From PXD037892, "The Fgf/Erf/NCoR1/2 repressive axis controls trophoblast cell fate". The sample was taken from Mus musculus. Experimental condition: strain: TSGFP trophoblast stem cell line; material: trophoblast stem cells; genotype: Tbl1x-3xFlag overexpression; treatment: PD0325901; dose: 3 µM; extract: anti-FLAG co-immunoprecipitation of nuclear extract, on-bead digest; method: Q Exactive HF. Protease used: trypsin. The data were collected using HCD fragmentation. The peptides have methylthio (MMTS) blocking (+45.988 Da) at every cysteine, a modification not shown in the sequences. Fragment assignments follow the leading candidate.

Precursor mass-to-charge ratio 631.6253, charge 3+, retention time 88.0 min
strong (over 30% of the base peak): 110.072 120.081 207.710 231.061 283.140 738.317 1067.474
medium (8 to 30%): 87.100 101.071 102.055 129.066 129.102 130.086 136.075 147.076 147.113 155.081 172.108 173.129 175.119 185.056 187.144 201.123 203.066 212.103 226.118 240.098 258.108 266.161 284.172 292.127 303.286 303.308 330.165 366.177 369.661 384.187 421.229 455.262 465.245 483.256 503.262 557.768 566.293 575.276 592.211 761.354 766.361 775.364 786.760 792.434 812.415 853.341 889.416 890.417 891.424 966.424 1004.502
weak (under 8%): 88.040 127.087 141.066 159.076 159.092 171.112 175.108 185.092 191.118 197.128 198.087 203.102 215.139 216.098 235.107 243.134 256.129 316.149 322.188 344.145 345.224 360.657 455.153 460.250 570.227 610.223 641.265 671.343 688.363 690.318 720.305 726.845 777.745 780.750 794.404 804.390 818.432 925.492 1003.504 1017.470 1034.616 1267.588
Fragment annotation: 88.04: a1; 101.07: imm(Q); 110.07: imm(H); 129.10: y1-H2O; 130.09: y1-NH3; 147.11: y1; 203.07: a2; 231.06: b2; 266.16: y2-H2O; 283.14: internal PGQ; 284.17: y2; 316.15: a3; 330.17: internal TLD; 344.15: b3; 369.66: y6++; 384.19: internal PGQT; 421.23: y3; 455.15: internal PACH; 483.26: internal PGQTV; 570.23: y4; 592.21: internal PACHH; 641.27: y5; 726.85: y13++; 738.32: y6; 766.36: y14-H2O++; 775.36: y14++; 853.34: y7; 889.42: y16++; 966.42: y8; 1067.47: y9; 1267.59: y11
Match: DDLPGQTVTLDPACHHK (prob. 99%)
Modified residues: only the fixed ones
Monoisotopic mass: 1891.8557 Da
Precursor error: -0.8 ppm
Matched intensity: 44%
Bonds covered: 14 of 16
Source protein: Cytoskeleton-associated protein 2 (Ckap2, Q3V1H1)
Location: 132-148
Species: Mus musculus
Measured neutral mass: 1891.854 Da